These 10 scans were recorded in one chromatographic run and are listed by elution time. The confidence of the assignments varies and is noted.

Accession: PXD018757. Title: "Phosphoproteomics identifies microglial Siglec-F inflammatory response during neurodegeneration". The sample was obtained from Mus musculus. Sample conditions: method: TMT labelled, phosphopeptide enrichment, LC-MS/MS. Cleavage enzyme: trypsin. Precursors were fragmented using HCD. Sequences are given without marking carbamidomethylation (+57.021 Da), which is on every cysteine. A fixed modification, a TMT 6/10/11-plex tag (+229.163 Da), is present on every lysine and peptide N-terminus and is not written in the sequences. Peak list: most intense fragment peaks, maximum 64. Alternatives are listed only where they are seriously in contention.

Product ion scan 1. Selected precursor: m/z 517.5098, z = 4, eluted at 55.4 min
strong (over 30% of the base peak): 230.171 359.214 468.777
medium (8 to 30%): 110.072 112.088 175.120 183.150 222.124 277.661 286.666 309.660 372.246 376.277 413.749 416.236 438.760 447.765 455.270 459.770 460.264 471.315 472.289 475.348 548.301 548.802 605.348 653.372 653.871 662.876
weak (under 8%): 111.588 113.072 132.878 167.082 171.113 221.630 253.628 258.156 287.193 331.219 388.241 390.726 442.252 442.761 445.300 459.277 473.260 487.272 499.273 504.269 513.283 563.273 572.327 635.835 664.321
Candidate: EM[+15.9949]GTPLADT[+79.9663]PTRPVTR (95%)
Share of listed intensity explained: 34% | Species: Mus musculus | Order taken from the database: M2-G3, P5-T9, P10-R12, P13-T15
Labelled peaks: {"Imm-R-NH3": 112.088, "y1": 175.120, "cleaved tag": 230.171, "y2-H2O": 258.156, "a1": 331.219, "b1": 359.214, "y7++": 413.749, "b2-CH4SO": 442.252, "y8-H3PO4++": 455.270, "y4": 472.289, "b3-CH4SO": 499.273, "y10-H3PO4++": 548.301, "y10-H3PO4++ isotope": 548.802, "b3": 563.273, "y12-H3PO4++": 653.372, "y12-H3PO4++ isotope": 653.871, "b4": 664.321}

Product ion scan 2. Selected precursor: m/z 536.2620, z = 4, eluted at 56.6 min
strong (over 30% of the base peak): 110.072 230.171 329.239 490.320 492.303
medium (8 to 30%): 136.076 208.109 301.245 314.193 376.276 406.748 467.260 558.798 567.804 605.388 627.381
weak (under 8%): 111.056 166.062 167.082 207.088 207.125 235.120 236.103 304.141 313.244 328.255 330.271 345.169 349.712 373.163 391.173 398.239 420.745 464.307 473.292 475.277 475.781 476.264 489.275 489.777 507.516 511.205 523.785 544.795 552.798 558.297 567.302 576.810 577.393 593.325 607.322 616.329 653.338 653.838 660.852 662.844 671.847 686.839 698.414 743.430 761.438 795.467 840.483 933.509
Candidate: VYISS[+79.9663]PHSS[+79.9663]PAHNK (50%); VYISS[+79.9663]PHS[+79.9663]SPAHNK (30%); VYIS[+79.9663]SPHSS[+79.9663]PAHNK (10%); VYIS[+79.9663]SPHS[+79.9663]SPAHNK (5%)
Species: Mus musculus
Labelled peaks, taking the likeliest candidate: {"Imm-H": 110.072, "Imm-Y": 136.076, "int PH-CO": 207.125, "cleaved tag": 230.171, "int PH": 235.120, "a1": 301.245, "y3++": 314.193, "b1": 329.239, "y4++": 349.712, "y1": 376.276, "y5++": 398.239, "a2": 464.307, "y2-NH3": 473.292, "y7-H3PO4++": 476.264, "y2": 490.320, "b2": 492.303, "y8-H3PO4++": 544.795, "a3": 577.393, "y9-H3PO4++": 593.325, "b3": 605.388, "y3": 627.381, "y4": 698.414, "b5-H3PO4": 761.438, "y5": 795.467}

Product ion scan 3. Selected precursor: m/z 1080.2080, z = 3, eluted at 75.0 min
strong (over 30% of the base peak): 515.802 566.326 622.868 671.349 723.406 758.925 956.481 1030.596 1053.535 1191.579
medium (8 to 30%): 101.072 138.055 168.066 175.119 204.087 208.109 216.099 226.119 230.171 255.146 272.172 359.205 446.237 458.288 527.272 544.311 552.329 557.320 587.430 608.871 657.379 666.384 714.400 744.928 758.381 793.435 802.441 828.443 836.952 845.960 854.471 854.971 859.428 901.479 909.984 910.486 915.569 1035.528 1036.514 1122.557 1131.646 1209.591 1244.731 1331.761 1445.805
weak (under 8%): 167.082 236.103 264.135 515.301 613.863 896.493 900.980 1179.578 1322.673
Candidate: KQAEDTISNASSQLSS[+79.9663]PPTSPQSSPR (98%)
Share of listed intensity explained: 82% | Species: Mus musculus | Order taken from the database: Q2-E4, L14-S16, P21-Q22
Labelled peaks: {"Imm-Q": 101.072, "y1": 175.119, "int SQ": 216.099, "int PQ": 226.119, "cleaved tag": 230.171, "y2-NH3": 255.146, "y2": 272.172, "y3": 359.205, "y4": 446.237, "b4++": 458.288, "b5++": 515.802, "y10++": 527.272, "b6-H2O++": 557.320, "b6++": 566.326, "b1": 587.430, "b7-H2O++": 613.863, "b7++": 622.868, "b8-H2O++": 657.379, "b8++": 666.384, "y6": 671.349, "b9-H2O++": 714.400, "b9++": 723.406, "y7": 758.381, "b10++": 758.925, "b11-H2O++": 793.435, "b11++": 802.441, "b12-H2O++": 836.952, "b12++": 845.960, "y8": 859.428, "b13-H2O++": 900.980, "b13-NH3++": 901.479, "b13++": 909.984, "b13++ isotope": 910.486, "b4": 915.569, "y9": 956.481, "b5": 1030.596, "y10-H2O": 1035.528, "y10-NH3": 1036.514, "y10": 1053.535, "y11-H3PO4": 1122.557, "b6": 1131.646, "y12-H3PO4": 1209.591, "b7": 1244.731, "y13-H3PO4": 1322.673, "b8": 1331.761, "b9": 1445.805}

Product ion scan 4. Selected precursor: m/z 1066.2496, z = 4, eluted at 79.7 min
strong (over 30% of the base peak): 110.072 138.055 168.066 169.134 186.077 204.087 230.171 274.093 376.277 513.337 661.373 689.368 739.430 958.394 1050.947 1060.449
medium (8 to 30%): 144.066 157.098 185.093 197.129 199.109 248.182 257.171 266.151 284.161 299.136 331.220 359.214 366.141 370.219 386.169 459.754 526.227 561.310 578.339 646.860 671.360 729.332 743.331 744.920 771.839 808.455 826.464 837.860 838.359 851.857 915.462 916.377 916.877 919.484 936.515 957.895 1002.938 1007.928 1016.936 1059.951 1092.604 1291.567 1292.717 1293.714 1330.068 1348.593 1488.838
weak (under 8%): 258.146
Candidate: ETTQPETCDGHGCETVSPSNSATPVSLGVQS[+79.9663]PEHK (95%)
Share of listed intensity explained: 72% | Species: Mus musculus | Order taken from the database: P5-E6, T7-D9, T15-S17, P18-S31, P32-E33
Labelled peaks: {"Imm-H": 110.072, "int GV": 157.098, "int PV-CO": 169.134, "int SP": 185.093, "int PV": 197.129, "int TP": 199.109, "cleaved tag": 230.171, "y2++": 257.171, "int SLG": 258.146, "int VSP-H2O": 266.151, "int VSP": 284.161, "int PSN": 299.136, "a1": 331.220, "b1": 359.214, "y4++": 370.219, "y1": 376.277, "int SPSN": 386.169, "y2": 513.337, "b3": 561.310, "y10-H3PO4++": 646.860, "a4": 661.373, "b4-H2O": 671.360, "b4": 689.368, "y4": 739.430, "b11++": 743.331, "y12-H3PO4++": 744.920, "b12++": 771.839, "y5-H3PO4": 808.455, "b13++": 851.857, "b6": 915.462, "b14++": 916.377, "b14++ isotope": 916.877, "y6-H3PO4": 936.515, "b15-H2O++": 957.895, "b15-NH3++": 958.394, "b16-NH3++": 1007.928, "b17-H2O++": 1050.947, "b17++": 1059.951, "b17++ isotope": 1060.449, "y8-H3PO4": 1092.604, "b9": 1291.567, "y10-H3PO4": 1292.717, "y10-H3PO4 isotope": 1293.714, "b23-NH3++": 1330.068, "b10": 1348.593, "y12-H3PO4": 1488.838}

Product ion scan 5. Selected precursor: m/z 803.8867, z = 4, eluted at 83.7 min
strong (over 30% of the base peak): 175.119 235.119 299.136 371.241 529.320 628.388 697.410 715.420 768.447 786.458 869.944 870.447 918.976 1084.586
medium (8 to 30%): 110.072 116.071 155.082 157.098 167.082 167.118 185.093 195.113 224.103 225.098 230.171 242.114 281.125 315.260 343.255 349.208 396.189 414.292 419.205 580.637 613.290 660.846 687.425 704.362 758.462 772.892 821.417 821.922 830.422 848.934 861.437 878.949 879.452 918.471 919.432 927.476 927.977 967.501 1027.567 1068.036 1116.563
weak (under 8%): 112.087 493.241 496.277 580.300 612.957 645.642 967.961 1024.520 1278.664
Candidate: LADVSAPSGGPPPPHS[+79.9663]PYSGPPSRGS[+79.9663]PVR (35%); LADVSAPSGGPPPPHSPYS[+79.9663]GPPSRGS[+79.9663]PVR (10%); LADVSAPSGGPPPPHSPY[+79.9663]SGPPSRGS[+79.9663]PVR (10%); LADVSAPSGGPPPPHS[+79.9663]PYSGPPS[+79.9663]RGSPVR (10%)
Labelled peaks, taking the likeliest candidate: {"Imm-H": 110.072, "Imm-R-NH3": 112.087, "int GP": 155.082, "int PS-CO": 157.098, "int PS-H2O": 167.082, "int PP-CO": 167.118, "y1": 175.119, "int PS": 185.093, "int PP": 195.113, "int PSG-H2O": 224.103, "cleaved tag": 230.171, "int PH": 235.119, "int PSG": 242.114, "int PSGG": 299.136, "a1": 315.260, "b1": 343.255, "y3": 371.241, "int PSGGP": 396.189, "b2": 414.292, "int PSGGPP": 493.241, "y10-H3PO4++": 496.277, "b3": 529.320, "b4": 628.388, "a5": 687.425, "b5-H2O": 697.410, "b5": 715.420, "a6": 758.462, "b6-H2O": 768.447, "b6": 786.458, "b9": 1027.567, "b10": 1084.586}

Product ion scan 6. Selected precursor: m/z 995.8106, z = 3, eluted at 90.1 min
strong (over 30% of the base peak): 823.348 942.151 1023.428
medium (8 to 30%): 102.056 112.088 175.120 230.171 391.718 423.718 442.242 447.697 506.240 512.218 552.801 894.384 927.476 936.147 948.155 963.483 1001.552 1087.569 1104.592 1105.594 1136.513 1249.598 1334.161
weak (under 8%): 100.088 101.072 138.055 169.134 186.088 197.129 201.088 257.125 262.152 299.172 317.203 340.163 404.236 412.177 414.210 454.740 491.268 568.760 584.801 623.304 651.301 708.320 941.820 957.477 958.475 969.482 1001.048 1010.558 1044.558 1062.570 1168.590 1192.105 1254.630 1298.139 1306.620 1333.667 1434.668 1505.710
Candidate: SSSCGDAELLGQATLPVGS[+79.9663]PSRPM[+15.9949]SR (95%)
Share of listed intensity explained: 49% | Species: Mus musculus | Order taken from the database: T14-S19, P20-R22, P23-M24
Labelled peaks: {"Imm-Q": 101.072, "Imm-E": 102.056, "Imm-R-NH3": 112.088, "y1": 175.120, "cleaved tag": 230.171, "int GQA": 257.125, "y2": 262.152, "int LGQ": 299.172, "b1": 317.203, "y7-CH4SO++": 391.718, "b2": 404.236, "y7++": 423.718, "y4-CH4SO": 442.242, "b3": 491.268, "y4": 506.240, "y11-H3PO4++": 584.801, "a4": 623.304, "b4": 651.301, "b5": 708.320, "b6": 823.348, "b7": 894.384, "b8": 1023.428, "b9": 1136.513, "y11-H3PO4": 1168.590, "b10": 1249.598, "b11": 1306.620, "b12": 1434.668, "b13": 1505.710}

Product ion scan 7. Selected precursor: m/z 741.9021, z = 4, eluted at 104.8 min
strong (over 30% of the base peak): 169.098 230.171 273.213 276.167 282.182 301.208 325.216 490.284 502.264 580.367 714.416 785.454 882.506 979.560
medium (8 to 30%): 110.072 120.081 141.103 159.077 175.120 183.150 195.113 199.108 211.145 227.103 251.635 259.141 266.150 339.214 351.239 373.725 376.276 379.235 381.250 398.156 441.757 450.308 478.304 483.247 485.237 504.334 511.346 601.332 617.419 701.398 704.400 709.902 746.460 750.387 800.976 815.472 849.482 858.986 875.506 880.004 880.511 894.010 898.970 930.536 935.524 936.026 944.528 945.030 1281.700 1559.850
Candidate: APLS[+79.9663]PSLNSRPSPISATPPALVPETR (98%)
Share of listed intensity explained: 74% | Species: Mus musculus | Order taken from the database: P2-L3, S4-T17, P23-E24
Labelled peaks: {"int PA-CO": 141.103, "int SA": 159.077, "int PA": 169.098, "y1": 175.120, "int PL-CO": 183.150, "int PP": 195.113, "int TP": 199.108, "int PL": 211.145, "int PE": 227.103, "cleaved tag": 230.171, "y4++": 251.635, "y2-NH3": 259.141, "int PPA": 266.150, "a1": 273.213, "y2": 276.167, "int PAL": 282.182, "b1": 301.208, "int PPAL": 379.235, "int PALV": 381.250, "y8++": 441.757, "int PPALV": 478.304, "y4-NH3": 485.237, "y9++": 490.284, "y4": 502.264, "b3": 511.346, "b4-H3PO4": 580.367, "y5": 601.332, "b12-H3PO4++": 709.902, "y6": 714.416, "y7": 785.454, "y8": 882.506, "b16-H3PO4++": 894.010, "b15-NH3++": 898.970, "b17-H3PO4++": 944.528, "b17-H3PO4++ isotope": 945.030, "y9": 979.560}

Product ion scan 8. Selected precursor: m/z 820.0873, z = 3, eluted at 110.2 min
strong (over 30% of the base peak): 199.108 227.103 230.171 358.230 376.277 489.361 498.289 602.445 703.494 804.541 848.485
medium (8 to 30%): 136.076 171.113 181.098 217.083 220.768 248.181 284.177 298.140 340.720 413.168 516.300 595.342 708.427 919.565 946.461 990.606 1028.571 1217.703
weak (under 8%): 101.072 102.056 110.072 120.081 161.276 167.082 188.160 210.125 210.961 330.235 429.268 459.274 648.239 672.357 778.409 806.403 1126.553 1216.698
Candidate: QAS[+79.9663]PLGT[+79.9663]PTPEADTTLLK (90%); QAS[+79.9663]PLGTPT[+79.9663]PEADTTLLK (5%)
Share of listed intensity explained: 79% | Species: Mus musculus | Order taken from the database: S3-L5, G6-T9, P10-E11
Labelled peaks, taking the likeliest candidate: {"Imm-Q": 101.072, "Imm-E": 102.056, "int LG": 171.113, "int PT-H2O": 181.098, "int PT": 199.108, "int DT": 217.083, "int PE": 227.103, "cleaved tag": 230.171, "int PEA": 298.140, "a1": 330.235, "b1": 358.230, "y1": 376.277, "int PEAD": 413.168, "b2": 429.268, "y2": 489.361, "b3-H3PO4": 498.289, "b4-H3PO4": 595.342, "y3": 602.445, "y4": 703.494, "b5-H3PO4": 708.427, "a5": 778.409, "y5": 804.541, "b5": 806.403, "y6": 919.565, "b7-H3PO4": 946.461, "y7": 990.606, "y9": 1216.698, "y9 isotope": 1217.703}

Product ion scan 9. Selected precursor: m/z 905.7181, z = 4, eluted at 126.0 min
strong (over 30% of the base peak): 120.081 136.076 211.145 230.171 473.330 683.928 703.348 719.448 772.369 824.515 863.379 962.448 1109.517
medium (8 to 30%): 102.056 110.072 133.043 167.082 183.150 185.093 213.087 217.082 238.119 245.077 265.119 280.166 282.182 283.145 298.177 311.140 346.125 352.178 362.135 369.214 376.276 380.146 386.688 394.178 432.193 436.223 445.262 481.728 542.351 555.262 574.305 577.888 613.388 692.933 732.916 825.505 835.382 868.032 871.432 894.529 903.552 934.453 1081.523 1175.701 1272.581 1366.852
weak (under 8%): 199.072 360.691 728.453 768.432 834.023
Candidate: AGSEECVFYTDEVASPLAPDLAKAS[+79.9663]PK (99%)
Share of listed intensity explained: 86% | Species: Mus musculus | Order taken from the database: A1-S3, T10-L17, P19-S25
Labelled peaks: {"Imm-E": 102.056, "Imm-F": 120.081, "Imm-C(cam)": 133.043, "Imm-Y": 136.076, "int SP-H2O": 167.082, "int PL-CO": 183.150, "int SP": 185.093, "int SE-H2O": 199.072, "int PL": 211.145, "int PD": 213.087, "int SE": 217.082, "cleaved tag": 230.171, "int DE": 245.077, "int YT": 265.119, "int SPL-H2O": 280.166, "int PLA": 282.182, "int FY-CO": 283.145, "int SPL": 298.177, "int FY": 311.140, "int SEE": 346.125, "int YTD-H2O": 362.135, "int ASPL": 369.214, "y1": 376.276, "int YTD": 380.146, "b3": 445.262, "y2": 473.330, "y3-H3PO4": 542.351, "b4": 574.305, "y7-H3PO4++": 577.888, "y4-H3PO4": 613.388, "y9-H3PO4++": 683.928, "b5": 703.348, "y10-H3PO4++": 719.448, "y9++": 732.916, "y10++": 768.432, "y12-H3PO4++": 824.515, "int PDLAKA": 825.505, "a6": 835.382, "b6": 863.379, "y13-H3PO4++": 868.032, "y14-H3PO4++": 903.552, "a7": 934.453, "b7": 962.448, "a8": 1081.523, "b8": 1109.517, "b9": 1272.581, "y9-H3PO4": 1366.852}

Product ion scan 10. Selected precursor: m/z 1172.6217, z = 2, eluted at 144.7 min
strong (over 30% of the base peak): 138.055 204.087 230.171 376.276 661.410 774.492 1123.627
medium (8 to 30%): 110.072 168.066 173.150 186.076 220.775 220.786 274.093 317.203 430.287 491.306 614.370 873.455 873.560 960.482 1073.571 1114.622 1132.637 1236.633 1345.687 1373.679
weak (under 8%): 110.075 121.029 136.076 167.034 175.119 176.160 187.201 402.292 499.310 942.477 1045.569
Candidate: SLS[+79.9663]TSGESLYHVLGLDK (70%); SLST[+79.9663]SGESLYHVLGLDK (15%); SLSTS[+79.9663]GESLYHVLGLDK (10%)
Species: Mus musculus
Labelled peaks, taking the likeliest candidate: {"Imm-H": 110.072, "Imm-Y": 136.076, "cleaved tag": 230.171, "b1": 317.203, "y1": 376.276, "a2": 402.292, "b2": 430.287, "y2": 491.306, "b3-H3PO4": 499.310, "y4": 661.410, "y5": 774.492, "b7-H3PO4": 873.455, "y6": 873.560, "b8-H3PO4": 960.482, "b9-H3PO4": 1073.571, "p-H3PO4++": 1123.627, "b10-H3PO4": 1236.633}